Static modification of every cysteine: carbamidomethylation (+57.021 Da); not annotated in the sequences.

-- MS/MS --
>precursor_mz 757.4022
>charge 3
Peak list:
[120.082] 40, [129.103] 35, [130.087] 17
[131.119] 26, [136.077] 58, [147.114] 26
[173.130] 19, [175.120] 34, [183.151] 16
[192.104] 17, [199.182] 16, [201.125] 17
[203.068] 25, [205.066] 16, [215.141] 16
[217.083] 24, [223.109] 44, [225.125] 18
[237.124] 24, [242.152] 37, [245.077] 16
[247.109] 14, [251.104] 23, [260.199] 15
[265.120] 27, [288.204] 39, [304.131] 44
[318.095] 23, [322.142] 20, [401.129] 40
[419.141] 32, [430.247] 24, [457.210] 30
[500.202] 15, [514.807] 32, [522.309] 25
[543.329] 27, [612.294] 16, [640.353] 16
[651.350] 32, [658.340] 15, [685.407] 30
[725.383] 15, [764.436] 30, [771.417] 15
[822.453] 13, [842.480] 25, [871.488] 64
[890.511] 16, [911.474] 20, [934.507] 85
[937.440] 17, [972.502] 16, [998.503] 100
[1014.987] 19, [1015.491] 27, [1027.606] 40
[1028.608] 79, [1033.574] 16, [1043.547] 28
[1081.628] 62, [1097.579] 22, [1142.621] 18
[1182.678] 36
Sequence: IQDEASETTITPLPHMFVIK (prob. 90%)
Mods: none; Formula: C102H164N24O32S; Theoretical neutral mass: 2269.1664 Da; Matched intensity: 19%; Bond coverage: 6 of 19; Neutral mass: 2269.185 Da; Stretches of unproven order: I1-Q2, D3-I10, P12-L13, P14-V18
Marked peaks:
m/z 120.082: F immonium
m/z 129.103: y(1)-H2O
m/z 130.087: y(1)-NH3
m/z 147.114: y(1)
m/z 225.125: b(2)-NH3
m/z 242.152: b(2)
m/z 260.199: y(2)
m/z 871.488: y(7)
m/z 1081.628: y(9)
m/z 1182.678: y(10)

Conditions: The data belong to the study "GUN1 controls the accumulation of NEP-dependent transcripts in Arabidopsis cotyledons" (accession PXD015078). The sample derives from Arabidopsis thaliana. Soluble protein extracts from 6-day-old seedlings grown on plates with or without the plastid translation inhibitor lincomycin were analysed by DDA proteomics to find chloroplast transit peptide fragments. Wild type and gun1 mutants were compared; the runs here are wild type (Col-0) only. Conditions of this sample: strain: Col-0; genotype: wild type; material: seedlings (cotyledons); treatment: lincomycin; time: 6 days after sowing; extract: soluble protein fraction. Peptides were produced with trypsin as the protease. What were the spectra measured on? Q Exactive.